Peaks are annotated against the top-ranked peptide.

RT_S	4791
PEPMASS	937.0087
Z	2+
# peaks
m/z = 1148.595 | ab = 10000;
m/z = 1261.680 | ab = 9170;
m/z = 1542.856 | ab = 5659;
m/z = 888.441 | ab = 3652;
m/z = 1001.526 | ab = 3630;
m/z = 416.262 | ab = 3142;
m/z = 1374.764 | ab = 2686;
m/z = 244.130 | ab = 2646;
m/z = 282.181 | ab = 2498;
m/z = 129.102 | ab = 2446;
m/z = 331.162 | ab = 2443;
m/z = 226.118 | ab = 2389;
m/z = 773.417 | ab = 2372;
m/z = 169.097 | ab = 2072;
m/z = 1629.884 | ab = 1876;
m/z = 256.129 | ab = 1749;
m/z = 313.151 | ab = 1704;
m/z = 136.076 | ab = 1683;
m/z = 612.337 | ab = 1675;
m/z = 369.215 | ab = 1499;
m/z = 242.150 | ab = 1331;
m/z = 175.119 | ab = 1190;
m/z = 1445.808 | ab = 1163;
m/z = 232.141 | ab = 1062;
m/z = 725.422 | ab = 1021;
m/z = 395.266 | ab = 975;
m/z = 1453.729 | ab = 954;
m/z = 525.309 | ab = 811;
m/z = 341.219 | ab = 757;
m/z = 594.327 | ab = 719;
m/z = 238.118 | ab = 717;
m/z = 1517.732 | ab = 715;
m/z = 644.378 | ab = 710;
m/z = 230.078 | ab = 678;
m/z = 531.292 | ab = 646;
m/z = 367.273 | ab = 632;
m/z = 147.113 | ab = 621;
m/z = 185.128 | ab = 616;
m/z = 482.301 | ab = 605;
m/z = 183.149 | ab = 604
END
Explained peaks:
1148.595: y10
1261.680: y11
1542.856: y14
888.441: y8
1001.526: y9
416.262: y4
1374.764: y12
244.130: b2
282.181: internal PAI
331.162: b3
226.118: b2-H2O
773.417: y7
169.097: internal PA
1629.884: y15
256.129: internal SPA
313.151: b3-H2O
612.337: b6
369.215: internal SPAI
242.150: internal AIG
175.119: y1
1445.808: y13
232.141: y2
725.422: b7
395.266: internal PAII
594.327: b6-H2O
238.118: internal SPA-H2O
644.378: y6
531.292: y5
185.128: internal AI
Match: DKSPAIIFIDEIDAIGR
How sure: 0.99
Mass error: +1.9 ppm; Share of listed intensity explained: 87%; Residues whose order the peaks leave open: D1-K2, A14-I15

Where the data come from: The sample was prepared from Maribacter sp. MAR_2009_72. Recorded for this sample: strain: MAR_2009_72 (DSM 29384); material: cells; medium: HaHa_100V with 0.3 g/L casamino acids; treatment: galactose; dose: 2 g/L; time: harvest at OD600 0.25. Digestion enzyme: trypsin. Tandem mass spectra were obtained on Q Exactive HF by means of HCD fragmentation.